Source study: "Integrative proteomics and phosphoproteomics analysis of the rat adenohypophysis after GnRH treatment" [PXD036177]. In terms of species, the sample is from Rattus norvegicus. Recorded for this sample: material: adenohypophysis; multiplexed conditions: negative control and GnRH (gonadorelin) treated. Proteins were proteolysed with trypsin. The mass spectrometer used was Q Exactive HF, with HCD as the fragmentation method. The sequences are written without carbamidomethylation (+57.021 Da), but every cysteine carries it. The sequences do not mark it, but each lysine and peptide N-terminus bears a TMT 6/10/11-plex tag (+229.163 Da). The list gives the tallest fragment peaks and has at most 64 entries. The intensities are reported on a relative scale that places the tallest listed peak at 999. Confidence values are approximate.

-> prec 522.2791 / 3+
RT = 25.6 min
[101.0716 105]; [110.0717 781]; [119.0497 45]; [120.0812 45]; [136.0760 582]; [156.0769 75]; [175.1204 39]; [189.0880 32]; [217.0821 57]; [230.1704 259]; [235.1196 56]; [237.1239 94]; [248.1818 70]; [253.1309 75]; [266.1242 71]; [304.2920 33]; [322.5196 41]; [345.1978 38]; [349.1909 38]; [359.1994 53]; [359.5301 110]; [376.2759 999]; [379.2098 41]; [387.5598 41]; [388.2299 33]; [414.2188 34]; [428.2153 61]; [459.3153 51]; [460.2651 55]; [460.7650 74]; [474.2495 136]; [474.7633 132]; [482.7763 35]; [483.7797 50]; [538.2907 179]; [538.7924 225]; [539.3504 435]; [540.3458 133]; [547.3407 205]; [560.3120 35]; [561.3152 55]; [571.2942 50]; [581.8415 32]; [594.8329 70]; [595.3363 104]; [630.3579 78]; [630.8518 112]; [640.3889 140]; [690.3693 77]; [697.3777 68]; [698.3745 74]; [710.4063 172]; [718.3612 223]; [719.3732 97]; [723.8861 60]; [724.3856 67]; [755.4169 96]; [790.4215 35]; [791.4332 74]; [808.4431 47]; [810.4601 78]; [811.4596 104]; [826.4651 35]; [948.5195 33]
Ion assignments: y1 (376.2759), y3 (547.3407), y4 (710.4063), b1 (345.1978), b3 (571.2942), b4 (718.3612), b5^2 (428.2153), a4 (690.3693), immonium H (110.0717), immonium F (120.0812), immonium Y (136.0760), whole tag (230.1704)
Top hit: DEPFHYGNK (secure)
Elemental formula: C66[13C]8H107N15[15N]2O20; Intensity explained: 46%; Bond coverage: 6 of 8; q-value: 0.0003